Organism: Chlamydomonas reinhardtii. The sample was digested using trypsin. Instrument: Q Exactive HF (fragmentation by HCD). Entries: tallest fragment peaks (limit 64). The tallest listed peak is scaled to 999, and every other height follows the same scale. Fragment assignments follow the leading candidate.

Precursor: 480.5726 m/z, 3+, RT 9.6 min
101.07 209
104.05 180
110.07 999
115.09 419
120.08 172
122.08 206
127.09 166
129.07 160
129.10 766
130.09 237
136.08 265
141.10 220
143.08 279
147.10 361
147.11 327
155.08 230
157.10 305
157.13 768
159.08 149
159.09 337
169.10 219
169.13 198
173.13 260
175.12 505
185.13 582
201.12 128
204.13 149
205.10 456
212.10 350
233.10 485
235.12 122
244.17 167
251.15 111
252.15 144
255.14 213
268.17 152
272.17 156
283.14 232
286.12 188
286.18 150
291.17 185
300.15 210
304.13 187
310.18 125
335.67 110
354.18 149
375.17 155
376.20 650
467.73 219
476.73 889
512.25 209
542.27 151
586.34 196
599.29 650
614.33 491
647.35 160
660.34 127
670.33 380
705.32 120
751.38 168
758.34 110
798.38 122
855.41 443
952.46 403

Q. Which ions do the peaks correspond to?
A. int GA-CO = 101.07, immonium M = 104.05, immonium H = 110.07, int AA-CO = 115.09, int PG-CO = 127.09, int GA = 129.07, y(1)-H2O = 129.10, y(1)-NH3 = 130.09, int AP-CO = 141.10, int AA = 143.08, y(1) = 147.11, int PG = 155.08, a(2) = 157.13, int AP = 169.10, b(2) = 185.13, y(2) = 204.13, int TM-CO = 205.10, int PGG = 212.10, int TM = 233.10, b(3)-H2O = 268.17, int APGG = 283.14, int ATM-H2O = 286.12, b(3) = 286.18, y(3) = 291.17, y(7)²⁺ = 300.15, int ATM = 304.13, y(8)²⁺ = 335.67, int PGGAA = 354.18, int ATMA = 375.17, y(12)-H2O²⁺ = 467.73, y(12)²⁺ = 476.73, y(13)²⁺ = 512.25, y(6) = 542.27, y(7) = 599.29, y(8) = 670.33, y(10) = 798.38, y(11) = 855.41, y(12) = 952.46

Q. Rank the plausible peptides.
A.
  LATMAPGGAAGGGHSGK [near certain]